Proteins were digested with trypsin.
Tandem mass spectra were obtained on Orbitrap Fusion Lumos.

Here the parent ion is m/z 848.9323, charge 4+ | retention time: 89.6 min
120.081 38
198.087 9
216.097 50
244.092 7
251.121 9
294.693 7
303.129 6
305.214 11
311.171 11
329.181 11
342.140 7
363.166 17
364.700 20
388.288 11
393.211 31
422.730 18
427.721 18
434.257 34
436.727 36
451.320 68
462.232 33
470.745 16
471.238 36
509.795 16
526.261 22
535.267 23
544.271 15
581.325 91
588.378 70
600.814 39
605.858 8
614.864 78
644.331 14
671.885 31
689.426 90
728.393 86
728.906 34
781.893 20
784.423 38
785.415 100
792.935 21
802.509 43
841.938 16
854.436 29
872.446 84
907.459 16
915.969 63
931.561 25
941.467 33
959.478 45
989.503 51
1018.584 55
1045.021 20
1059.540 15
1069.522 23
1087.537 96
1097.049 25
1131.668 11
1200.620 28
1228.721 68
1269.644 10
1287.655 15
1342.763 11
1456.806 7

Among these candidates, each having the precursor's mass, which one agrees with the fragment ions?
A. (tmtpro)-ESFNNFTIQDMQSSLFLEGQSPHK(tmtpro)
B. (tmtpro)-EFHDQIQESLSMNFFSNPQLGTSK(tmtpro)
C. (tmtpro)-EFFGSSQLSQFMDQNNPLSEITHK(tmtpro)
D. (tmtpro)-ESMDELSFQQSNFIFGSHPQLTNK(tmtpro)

(tmtpro)-EFFGSSQLSQFMDQNNPLSEITHK(tmtpro), labeled C. b and y ion matches: 4 for A, 3 for B, 28 for C and 4 for D.

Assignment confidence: 99%
Labelled peaks: y1 (451.320); y2 (588.378); y2(2+) (294.693); y3 (689.426); y4 (802.509); y5 (931.561); y6 (1018.584); y6(2+) (509.795); y7 (1131.668); y8 (1228.721); y8(2+) (614.864); y9 (1342.763); y9(2+) (671.885); y10 (1456.806); y10(2+) (728.906); y11(2+) (792.935); y13(2+) (915.969); y14(2+) (989.503); y16(2+) (1097.049); b1 (434.257); b2 (581.325); b3 (728.393); b4 (785.415); b5 (872.446); b6 (959.478); b7 (1087.537); b8 (1200.620); b9 (1287.655); y8-H2O(2+) (605.858); y11-NH3(2+) (784.423); y12-NH3(2+) (841.938); y13-NH3(2+) (907.459); y15-NH3(2+) (1045.021); b5-H2O (854.436); b6-H2O (941.467); b7-H2O (1069.522); b9-H2O (1269.644); a7 (1059.540); internal SQ-H2O (198.087); internal SQ (216.097); internal DQ (244.092); internal SSQ (303.129); internal SQL-H2O (311.171); internal SQL (329.181); internal SQF (363.166); F immonium (120.081); whole tag (305.214)